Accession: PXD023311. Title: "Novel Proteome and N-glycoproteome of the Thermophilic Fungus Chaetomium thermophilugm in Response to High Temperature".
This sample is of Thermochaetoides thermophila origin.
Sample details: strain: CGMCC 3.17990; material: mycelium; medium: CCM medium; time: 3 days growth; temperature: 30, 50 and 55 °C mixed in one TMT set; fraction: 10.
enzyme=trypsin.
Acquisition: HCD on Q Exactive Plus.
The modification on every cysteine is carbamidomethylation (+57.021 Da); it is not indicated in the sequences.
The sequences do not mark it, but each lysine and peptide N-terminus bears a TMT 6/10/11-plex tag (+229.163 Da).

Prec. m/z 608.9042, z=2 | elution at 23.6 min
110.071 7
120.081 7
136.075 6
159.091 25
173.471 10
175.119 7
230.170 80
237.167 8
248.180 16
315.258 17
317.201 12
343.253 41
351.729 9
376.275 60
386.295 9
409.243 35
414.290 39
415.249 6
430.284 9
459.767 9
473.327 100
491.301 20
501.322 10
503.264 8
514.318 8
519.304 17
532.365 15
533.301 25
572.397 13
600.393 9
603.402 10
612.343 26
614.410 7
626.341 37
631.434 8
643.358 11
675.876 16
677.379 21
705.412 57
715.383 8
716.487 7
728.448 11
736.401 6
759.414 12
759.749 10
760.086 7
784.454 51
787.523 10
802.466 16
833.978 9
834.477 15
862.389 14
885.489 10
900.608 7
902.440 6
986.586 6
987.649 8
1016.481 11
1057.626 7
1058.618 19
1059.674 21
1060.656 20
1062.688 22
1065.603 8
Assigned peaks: tag ion = 230.170, b(1) = 317.201, y(1) = 376.275, b(2) = 430.284, a(3) = 473.327, b(3) = 501.322, p-NH3 2+ = 600.393, y(3) = 603.402, b(4) = 614.410, y(4) = 716.487, b(5) = 728.448, y(5) = 787.523, y(6) = 900.608
Hits:
  SLALNLK (prob. 0.99)
Modifications: only the fixed ones; Molecular formula: C50[13C]8H103N11[15N]2O14; Monoisotopic mass: 1215.7957 Da; Share of listed intensity explained: 29%; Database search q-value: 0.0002; Taxon: Chaetomium thermophilum; Precursor neutral mass: 1215.794 Da; Residues the ladder does not order: none